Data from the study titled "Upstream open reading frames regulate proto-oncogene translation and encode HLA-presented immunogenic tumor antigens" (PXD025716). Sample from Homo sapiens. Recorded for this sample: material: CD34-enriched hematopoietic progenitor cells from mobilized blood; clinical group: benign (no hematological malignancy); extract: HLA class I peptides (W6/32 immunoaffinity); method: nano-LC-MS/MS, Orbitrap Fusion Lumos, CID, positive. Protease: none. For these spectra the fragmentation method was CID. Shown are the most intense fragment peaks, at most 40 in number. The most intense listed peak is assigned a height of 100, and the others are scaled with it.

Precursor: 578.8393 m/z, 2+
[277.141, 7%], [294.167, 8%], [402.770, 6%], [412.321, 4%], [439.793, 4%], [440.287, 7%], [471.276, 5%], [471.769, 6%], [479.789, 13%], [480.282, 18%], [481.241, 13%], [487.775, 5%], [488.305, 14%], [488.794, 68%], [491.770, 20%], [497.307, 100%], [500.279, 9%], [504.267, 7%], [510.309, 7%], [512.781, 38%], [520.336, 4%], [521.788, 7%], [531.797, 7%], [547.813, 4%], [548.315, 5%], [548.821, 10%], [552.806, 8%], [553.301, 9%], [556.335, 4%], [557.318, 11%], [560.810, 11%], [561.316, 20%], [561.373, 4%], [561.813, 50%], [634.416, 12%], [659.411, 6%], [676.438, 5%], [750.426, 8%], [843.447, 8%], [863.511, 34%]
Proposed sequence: HRLLRKGNY
Conf.: 0.99
PTMs: none
Chemical formula: C51H85N19O12
Backbone bonds with an ion: 7 of 8
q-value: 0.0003
Measured neutral mass: 1155.664 Da
Residues the ladder does not order: G7-N8
Assignments: b2-NH3 (277.141); b2 (294.167); b6²⁺ (402.770); b8-NH3²⁺ (479.789); y4 (481.241); b8²⁺ (488.305); y8²⁺ (510.309); b4 (520.336); b5-NH3 (659.411); b5 (676.438); y6 (750.426); y7 (863.511)